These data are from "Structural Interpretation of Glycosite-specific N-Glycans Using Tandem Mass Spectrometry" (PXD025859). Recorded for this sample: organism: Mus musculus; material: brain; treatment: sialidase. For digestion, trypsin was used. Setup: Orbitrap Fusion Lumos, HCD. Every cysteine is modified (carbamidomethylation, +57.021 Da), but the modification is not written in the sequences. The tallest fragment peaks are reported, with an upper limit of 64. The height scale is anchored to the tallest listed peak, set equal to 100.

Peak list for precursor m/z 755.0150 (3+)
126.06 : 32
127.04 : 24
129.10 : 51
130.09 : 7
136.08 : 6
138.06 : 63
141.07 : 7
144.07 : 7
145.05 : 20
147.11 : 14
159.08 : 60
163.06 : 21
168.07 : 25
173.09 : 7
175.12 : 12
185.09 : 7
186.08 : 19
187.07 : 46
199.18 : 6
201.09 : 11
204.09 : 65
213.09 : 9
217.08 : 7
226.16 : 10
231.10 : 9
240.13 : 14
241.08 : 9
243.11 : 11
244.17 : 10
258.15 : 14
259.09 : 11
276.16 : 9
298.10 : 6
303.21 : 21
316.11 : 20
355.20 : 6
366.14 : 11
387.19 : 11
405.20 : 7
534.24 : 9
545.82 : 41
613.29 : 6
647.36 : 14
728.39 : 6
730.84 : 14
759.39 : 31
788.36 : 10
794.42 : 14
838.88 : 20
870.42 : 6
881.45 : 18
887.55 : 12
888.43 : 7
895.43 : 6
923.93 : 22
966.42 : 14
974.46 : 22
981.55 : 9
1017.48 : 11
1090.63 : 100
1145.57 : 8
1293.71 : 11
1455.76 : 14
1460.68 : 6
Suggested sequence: NQIHEADTTEDQSGATFDKR - more likely than not, 80%; or anything else - less likely, 20%
Measured neutral mass: 2262.023 Da
Ions assigned:
* 175.12 = y1 +R
* 303.21 = y2 +K
* 794.42 = y7
* 881.45 = y8 +S
* 243.11 = b2 +NQ